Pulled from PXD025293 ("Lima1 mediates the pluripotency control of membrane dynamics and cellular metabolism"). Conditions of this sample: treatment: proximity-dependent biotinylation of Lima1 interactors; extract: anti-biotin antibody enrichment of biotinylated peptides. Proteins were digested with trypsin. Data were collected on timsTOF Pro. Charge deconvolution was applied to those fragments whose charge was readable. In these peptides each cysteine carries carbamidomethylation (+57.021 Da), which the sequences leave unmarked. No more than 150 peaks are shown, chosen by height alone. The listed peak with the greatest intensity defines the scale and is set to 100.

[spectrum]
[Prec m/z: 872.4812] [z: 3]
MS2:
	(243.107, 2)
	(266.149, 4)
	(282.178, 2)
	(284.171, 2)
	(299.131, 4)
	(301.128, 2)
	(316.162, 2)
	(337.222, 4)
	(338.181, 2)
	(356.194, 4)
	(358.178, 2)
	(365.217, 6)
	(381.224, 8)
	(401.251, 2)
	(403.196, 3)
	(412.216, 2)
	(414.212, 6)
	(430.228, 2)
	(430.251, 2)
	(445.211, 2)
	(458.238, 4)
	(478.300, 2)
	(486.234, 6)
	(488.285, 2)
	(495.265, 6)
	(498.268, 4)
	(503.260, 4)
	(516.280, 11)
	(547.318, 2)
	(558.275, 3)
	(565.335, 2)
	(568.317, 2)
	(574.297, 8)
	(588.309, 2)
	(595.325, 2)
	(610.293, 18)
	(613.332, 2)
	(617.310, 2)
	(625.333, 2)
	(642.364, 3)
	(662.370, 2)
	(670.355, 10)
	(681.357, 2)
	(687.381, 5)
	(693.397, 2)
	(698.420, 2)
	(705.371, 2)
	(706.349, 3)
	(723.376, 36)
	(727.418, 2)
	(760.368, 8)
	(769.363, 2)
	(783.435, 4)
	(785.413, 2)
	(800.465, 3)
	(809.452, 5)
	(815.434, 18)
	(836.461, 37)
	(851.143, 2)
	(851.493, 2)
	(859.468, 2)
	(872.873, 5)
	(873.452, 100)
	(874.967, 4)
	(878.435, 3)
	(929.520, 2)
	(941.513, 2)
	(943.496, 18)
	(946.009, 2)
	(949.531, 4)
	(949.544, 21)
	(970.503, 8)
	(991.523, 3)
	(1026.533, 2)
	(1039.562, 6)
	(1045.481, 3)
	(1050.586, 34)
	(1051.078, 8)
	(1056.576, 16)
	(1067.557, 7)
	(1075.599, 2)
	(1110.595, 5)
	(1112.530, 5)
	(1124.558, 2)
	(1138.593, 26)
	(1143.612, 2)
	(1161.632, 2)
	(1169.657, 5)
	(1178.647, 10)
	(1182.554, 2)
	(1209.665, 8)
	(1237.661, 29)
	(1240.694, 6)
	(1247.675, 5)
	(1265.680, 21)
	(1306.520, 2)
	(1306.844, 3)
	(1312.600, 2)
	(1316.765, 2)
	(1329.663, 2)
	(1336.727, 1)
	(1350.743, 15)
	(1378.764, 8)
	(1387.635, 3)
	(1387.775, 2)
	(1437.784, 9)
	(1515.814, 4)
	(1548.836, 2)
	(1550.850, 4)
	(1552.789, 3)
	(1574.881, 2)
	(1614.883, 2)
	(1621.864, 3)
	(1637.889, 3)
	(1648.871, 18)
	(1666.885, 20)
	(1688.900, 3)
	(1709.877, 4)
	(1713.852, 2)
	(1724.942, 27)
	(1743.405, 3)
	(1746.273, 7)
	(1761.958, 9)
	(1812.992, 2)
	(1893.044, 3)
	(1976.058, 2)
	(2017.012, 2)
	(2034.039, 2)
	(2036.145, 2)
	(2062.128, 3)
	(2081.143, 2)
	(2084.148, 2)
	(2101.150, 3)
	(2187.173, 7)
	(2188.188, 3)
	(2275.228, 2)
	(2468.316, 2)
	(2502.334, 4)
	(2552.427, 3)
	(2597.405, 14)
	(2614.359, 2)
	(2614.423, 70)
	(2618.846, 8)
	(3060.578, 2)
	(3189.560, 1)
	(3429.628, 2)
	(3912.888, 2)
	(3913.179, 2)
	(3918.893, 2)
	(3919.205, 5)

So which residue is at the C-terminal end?
Lysine, symbol K.

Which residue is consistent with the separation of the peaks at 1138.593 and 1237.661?
The residue mass of valine (V) is 99.068, which matches the gap of 99.068.

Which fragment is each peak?
284.171 -> y2+, 381.224 -> y3+, 495.265 -> y4+, 610.293 -> y5+, 723.376 -> y6+, 836.461 -> y7+, 949.544 -> y8+, 1050.586 -> y9+, 1178.647 -> y10+, 1265.680 -> y11+, 1378.764 -> y12+, 2187.173 -> y20+, 2502.334 -> y23+, 282.178 -> b3+, 516.280 -> b5+, 613.332 -> b6+, 970.503 -> b9+, 1067.557 -> b10+, 1138.593 -> b11+, 1237.661 -> b12+, 1350.743 -> b13+, 1437.784 -> b14+, 1666.885 -> b16+, 1893.044 -> b18+, 705.371 -> y6-H2O+, 706.349 -> y6-NH3+, 1161.632 -> y10-NH3+, 1247.675 -> y11-H2O+, 2036.145 -> y19-CH4SO+, 498.268 -> b5-H2O+, 595.325 -> b6-H2O+, 809.452 -> b8-CH4SO+, 1648.871 -> b16-H2O+, 1761.958 -> b17-H2O+, 488.285 -> a5+, 1039.562 -> a10+, 1110.595 -> a11+, 1209.665 -> a12+, 851.143 -> p-CH4SO+++, 266.149 -> internal PPA, 316.162 -> internal PAF, 358.178 -> internal PLM[Oxidation], 365.217 -> internal PPAV, 403.196 -> internal PAFS, 430.228 -> internal ISQT, 445.211 -> internal SPLM[Oxidation], 478.300 -> internal PPAVI, 565.335 -> internal PPAVIS, 2188.188 -> y20+ isotope

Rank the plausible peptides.
LPAFSPLM[Oxidation]PPAVISQTLLLDNPHK
Confidence in the match: 99%

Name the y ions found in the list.
y2, y3, y4, y5, y6, y7, y8, y9, y10, y11, y12, y20 and y23.

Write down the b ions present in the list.
b3, b5, b6, b9, b10, b11, b12, b13, b14, b16 and b18.

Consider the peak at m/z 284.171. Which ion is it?
The ion observed at m/z 284.171 is y2+. It represents the last 2 residues (HK), charge 1+.

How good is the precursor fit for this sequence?
The theoretical m/z is 872.4804, which gives an error of +1.0 ppm.